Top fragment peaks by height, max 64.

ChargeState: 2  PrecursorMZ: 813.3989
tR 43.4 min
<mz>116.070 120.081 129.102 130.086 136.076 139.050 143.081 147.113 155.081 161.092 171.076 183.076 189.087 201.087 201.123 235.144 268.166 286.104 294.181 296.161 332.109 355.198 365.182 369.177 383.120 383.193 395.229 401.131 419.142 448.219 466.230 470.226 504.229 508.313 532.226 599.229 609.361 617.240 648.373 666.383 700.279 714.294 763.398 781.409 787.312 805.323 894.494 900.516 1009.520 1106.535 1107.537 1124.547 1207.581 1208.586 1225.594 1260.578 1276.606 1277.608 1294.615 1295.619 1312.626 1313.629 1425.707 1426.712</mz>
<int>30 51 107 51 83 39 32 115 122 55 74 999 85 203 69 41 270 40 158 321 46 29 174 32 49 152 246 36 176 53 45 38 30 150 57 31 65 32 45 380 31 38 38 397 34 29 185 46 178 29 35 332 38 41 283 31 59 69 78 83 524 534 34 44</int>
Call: [Acetyl]-TGISTDDIDGTLTFK (more likely than not, 80%)
Neutral mass: 1624.783 Da
Peak labels: y1 (147.113); y2 (294.181); y3 (395.229); y4 (508.313); y5 (609.361); y6 (666.383); y7 (781.409); y8 (894.494); y9 (1009.520); y10 (1124.547); y11 (1225.594); y12 (1312.626); y13 (1425.707); b2 (201.087); y1-H2O (129.102); y1-NH3 (130.086); y6-H2O (648.373); y7-H2O (763.398); y10-H2O (1106.535); y11-H2O (1207.581); y12-H2O (1294.615); b2-H2O (183.076); b3-H2O (296.161); b4-H2O (383.193); b7-H2O (714.294); a1 (116.070); internal ST-CO (161.092); internal ST-H2O (171.076); internal ST (189.087); internal IS (201.123); internal TDD (332.109); internal STDD (419.142); Imm-F (120.081); y10-H2O isotope (1107.537); y11-H2O isotope (1208.586); y12-H2O isotope (1295.619); y12 isotope (1313.629); y13 isotope (1426.712)

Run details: The origin of the sample is Prevotella intermedia ATCC 25611 = DSM 20706. Recorded for this sample: strain: ATCC 25611. Proteins were digested with trypsin. The peptides were measured on Orbitrap Fusion Lumos.